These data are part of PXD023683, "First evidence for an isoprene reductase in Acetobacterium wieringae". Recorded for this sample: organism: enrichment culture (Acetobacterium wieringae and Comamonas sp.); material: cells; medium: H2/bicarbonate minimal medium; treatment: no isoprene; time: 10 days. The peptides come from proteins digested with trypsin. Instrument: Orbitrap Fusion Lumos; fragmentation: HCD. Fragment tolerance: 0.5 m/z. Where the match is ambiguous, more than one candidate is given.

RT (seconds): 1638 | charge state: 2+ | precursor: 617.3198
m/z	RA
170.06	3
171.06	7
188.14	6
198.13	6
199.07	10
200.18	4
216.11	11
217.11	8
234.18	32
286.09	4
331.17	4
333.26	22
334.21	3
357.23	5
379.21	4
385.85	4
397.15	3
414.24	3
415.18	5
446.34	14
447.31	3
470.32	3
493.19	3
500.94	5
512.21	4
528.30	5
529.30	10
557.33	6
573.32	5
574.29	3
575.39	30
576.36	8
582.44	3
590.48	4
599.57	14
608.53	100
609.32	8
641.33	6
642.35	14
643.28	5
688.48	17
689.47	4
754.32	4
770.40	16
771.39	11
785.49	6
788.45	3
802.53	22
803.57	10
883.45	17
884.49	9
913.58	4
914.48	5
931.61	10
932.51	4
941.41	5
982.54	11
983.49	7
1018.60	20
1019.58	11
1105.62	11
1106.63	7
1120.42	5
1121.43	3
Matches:
1) QSSENIEIVSK (confidence 0.99)
Modified residues: none; Monoisotopic mass: 1232.6248 Da; Precursor mass error: +0.2 ppm; Explained intensity: 78%; Cleavages seen: 9 of 10; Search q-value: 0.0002; Residues the ladder does not order: S10-K11
Matched peaks:
mz,ion
188.14,a2
198.13,b2-H2O
199.07,b2-NH3
216.11,b2
234.18,y2
286.09,b3-NH3
333.26,y3
414.24,b4-H2O
415.18,b4-NH3
446.34,y4
447.31,y4 13C
528.30,b5-H2O
529.30,b5-NH3
557.33,y5-H2O
575.39,y5
576.36,y5 13C
608.53,p-H2O^2
641.33,b6-H2O
642.35,b6-NH3
643.28,b6-NH3 13C
688.48,y6
689.47,y6 13C
770.40,b7-H2O
785.49,y7-NH3
788.45,b7
802.53,y7
803.57,y7 13C
883.45,b8-H2O
884.49,b8-H2O 13C
913.58,y8-H2O
914.48,y8-NH3
931.61,y8
932.51,y8 13C
982.54,b9-H2O
1018.60,y9
1019.58,y9 13C
1105.62,y10
1106.63,y10 13C